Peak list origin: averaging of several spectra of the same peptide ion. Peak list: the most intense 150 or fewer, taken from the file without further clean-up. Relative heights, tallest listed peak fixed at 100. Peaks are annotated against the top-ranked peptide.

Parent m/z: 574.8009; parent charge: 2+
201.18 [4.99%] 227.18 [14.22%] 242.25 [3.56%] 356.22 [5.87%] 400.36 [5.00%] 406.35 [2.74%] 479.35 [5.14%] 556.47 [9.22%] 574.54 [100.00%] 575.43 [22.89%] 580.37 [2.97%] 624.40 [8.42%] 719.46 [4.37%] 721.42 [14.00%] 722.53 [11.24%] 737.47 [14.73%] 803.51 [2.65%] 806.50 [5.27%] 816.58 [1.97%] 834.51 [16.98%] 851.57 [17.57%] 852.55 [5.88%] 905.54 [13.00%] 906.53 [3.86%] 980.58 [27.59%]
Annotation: 722.53 is y6, 851.57 is y7, 980.58 is y8, 905.54 is b8, 852.55 is y7 iso1, 906.53 is b8 iso1
Shortlist:
  APEEDLHLPK (confidence 0.90)
Explained intensity: 24%
Backbone bonds with an ion: 4 of 9
Order not fixed by the main ion series: A1-P2, D5-L8, P9-K10

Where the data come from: Biological source: Zea mays. Frag. method: HCD. MS2 resolution: low (0.5 m/z tolerance).